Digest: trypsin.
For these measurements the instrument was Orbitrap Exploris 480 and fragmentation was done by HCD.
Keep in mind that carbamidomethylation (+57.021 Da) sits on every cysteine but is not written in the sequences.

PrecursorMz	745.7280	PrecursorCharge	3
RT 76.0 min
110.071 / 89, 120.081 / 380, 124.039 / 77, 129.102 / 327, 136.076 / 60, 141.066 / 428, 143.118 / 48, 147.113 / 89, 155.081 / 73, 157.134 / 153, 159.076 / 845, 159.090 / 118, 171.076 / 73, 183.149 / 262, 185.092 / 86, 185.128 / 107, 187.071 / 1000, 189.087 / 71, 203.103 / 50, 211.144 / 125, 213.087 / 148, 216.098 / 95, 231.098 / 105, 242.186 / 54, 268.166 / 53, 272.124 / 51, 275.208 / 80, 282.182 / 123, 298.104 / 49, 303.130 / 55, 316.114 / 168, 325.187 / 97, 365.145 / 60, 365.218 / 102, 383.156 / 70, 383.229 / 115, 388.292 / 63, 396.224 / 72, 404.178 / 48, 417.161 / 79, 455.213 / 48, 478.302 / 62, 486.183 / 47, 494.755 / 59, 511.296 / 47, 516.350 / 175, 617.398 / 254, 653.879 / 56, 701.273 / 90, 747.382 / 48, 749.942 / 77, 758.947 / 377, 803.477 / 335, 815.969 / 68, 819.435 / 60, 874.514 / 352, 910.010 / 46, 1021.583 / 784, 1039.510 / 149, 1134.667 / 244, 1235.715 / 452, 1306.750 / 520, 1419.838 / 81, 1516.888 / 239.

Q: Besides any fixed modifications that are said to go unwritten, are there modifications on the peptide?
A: Negative.

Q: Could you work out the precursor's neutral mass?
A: In daltons, 2234.162, from (m/z − 1.00728) × 3.

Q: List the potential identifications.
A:
1) GEETSTNPIATIFAWTGALKK, 99%

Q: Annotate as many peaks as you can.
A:
- 147.113: y1
- 275.208: y2
- 388.292: y3
- 516.350: y5
- 617.398: y6
- 803.477: y7
- 874.514: y8
- 1021.583: y9
- 511.296: y9++
- 1134.667: y10
- 1235.715: y11
- 1306.750: y12
- 653.879: y12++
- 1419.838: y13
- 1516.888: y14
- 758.947: y14++
- 815.969: y15++
- 910.010: y17++
- 187.071: b2
- 316.114: b3
- 417.161: b4
- 129.102: y1-H2O
- 749.942: y14-H2O++
- 298.104: b3-H2O
- 486.183: b5-H2O
- 701.273: b7-H2O
- 159.076: a2
- 157.134: internal-IA-CO
- 171.076: internal-TS-H2O
- 183.149: internal-PI-CO
- 185.128: internal-IA
- 189.087: internal-TS
- 203.103: internal-ET-CO
- 211.144: internal-PI
- 213.087: internal-ET-H2O
- 216.098: internal-TN
- 231.098: internal-ET
- 242.186: internal-LK
- 282.182: internal-PIA
- 303.130: internal-STN
- 325.187: internal-NPI
- 383.229: internal-PIAT
- 396.224: internal-NPIA
- 404.178: internal-TSTN
- 120.081: F immonium
- 159.090: W immonium